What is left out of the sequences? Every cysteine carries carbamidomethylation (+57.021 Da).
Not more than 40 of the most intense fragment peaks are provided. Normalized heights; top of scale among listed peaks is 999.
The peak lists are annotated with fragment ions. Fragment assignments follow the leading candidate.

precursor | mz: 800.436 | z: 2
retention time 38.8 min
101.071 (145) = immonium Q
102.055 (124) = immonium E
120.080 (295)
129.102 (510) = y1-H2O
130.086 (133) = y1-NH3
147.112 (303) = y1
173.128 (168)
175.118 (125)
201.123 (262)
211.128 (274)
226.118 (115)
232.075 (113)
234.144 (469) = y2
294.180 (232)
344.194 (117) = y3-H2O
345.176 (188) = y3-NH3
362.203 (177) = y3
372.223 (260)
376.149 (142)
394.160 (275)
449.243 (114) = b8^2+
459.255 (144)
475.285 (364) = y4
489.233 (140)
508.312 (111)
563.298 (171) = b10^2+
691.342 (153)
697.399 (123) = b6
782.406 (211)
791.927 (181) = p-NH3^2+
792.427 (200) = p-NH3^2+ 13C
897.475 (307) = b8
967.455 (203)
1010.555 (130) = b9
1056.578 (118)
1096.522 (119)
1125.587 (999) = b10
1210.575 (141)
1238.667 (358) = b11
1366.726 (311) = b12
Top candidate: RVAQLEAEIDIQSK - very high
PTMs: none
Chemical formula: C68H118N20O24
Calculated monoisotopic mass: 1598.8628 Da
Share of listed intensity explained: 60%
Bonds covered: 7 of 13
Source protein: Major antigen-like (LOC116302485, A0A6P8ILG1)
Neutral mass: 1598.857 Da

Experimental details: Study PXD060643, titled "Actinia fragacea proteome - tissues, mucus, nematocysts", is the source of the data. The sample analysed here came from Actinia fragacea. Recorded for this sample: material: nematocysts; extract: SDT buffer protein extract, trypsin digest. The protease used was trypsin. Spectrometer: Q Exactive HF.